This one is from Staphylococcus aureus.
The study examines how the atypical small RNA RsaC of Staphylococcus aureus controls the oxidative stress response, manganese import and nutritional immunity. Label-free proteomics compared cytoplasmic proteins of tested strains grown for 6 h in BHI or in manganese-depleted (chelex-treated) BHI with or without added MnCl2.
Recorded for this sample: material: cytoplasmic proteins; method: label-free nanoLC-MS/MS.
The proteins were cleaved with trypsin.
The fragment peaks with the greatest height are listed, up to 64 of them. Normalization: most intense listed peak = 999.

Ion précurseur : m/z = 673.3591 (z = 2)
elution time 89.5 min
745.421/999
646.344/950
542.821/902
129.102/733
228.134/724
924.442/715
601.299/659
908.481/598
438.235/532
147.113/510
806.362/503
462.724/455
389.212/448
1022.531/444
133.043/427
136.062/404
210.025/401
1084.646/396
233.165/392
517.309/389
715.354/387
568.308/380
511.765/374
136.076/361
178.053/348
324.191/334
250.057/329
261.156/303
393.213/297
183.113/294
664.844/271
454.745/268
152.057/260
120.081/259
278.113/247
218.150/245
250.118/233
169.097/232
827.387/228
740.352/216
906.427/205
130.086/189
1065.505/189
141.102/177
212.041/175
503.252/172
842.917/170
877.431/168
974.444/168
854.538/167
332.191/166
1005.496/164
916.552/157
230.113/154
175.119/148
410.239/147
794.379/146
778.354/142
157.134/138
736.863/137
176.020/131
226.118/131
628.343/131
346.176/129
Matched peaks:
mz,ion
147.113,y1
218.150,y2
332.191,y3
389.212,y4
517.309,y5
646.344,y6
745.421,y7
908.481,y8
454.745,y8^2
1022.531,y9
511.765,y9^2
568.308,y10^2
324.191,b3
438.235,b4
601.299,b5
129.102,y1-H2O
130.086,y1-NH3
628.343,y6-H2O
1005.496,y9-NH3
503.252,y9-NH3^2
183.113,a2
410.239,a4
664.844,precursor-NH3^2
228.134,internal LN
250.118,internal NY-CO
278.113,internal NY
136.076,immonium Y
Peptide matches:
  (-17.03)-QVLNYVEKGNAK [99%]
Modified residues: cyclisation to pyroglutamate on the N-terminus
Precursor mass error: -0.1 ppm
Share of listed intensity explained: 52%
Bonds covered: 10 of 11
Order not shown by the fragments: Q1-V2
Likely interfering peptide: FRGDGLC(+57.02)VSTPSGSTAYNK/3 at m/z 672.99, with y2 261.156, y7 740.352, b7 806.362, y8 827.387, y9 924.442